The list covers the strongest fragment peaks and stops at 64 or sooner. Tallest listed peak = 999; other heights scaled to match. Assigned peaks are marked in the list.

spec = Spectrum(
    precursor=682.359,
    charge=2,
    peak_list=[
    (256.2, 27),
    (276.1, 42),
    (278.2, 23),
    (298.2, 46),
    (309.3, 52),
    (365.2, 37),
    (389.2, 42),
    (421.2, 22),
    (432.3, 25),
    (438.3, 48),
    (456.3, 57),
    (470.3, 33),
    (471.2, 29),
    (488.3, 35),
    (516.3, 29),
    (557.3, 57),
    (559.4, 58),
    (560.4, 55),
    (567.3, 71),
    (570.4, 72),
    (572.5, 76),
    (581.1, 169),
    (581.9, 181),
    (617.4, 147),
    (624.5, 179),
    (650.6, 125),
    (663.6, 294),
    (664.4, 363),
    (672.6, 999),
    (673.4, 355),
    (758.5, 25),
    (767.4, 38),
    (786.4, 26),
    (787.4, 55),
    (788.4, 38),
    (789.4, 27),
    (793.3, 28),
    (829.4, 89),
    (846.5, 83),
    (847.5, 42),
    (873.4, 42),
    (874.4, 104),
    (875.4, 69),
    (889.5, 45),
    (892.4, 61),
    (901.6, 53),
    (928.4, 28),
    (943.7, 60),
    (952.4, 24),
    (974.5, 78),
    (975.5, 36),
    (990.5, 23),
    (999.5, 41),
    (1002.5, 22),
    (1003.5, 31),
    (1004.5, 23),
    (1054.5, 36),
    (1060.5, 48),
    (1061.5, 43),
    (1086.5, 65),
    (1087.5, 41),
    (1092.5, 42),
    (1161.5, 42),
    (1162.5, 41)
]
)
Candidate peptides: unidentified
Precursor neutral mass: 1362.703 Da

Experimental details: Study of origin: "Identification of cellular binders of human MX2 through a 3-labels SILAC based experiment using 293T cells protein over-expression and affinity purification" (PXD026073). The sample analysed here came from Homo sapiens. Recorded for this sample: strain: 293T; material: cell lysate; extract: streptavidin affinity purification. Proteins were subjected to digestion with trypsin. Data were collected on LTQ Orbitrap Velos. Fragment m/z values are accurate only to about 0.5.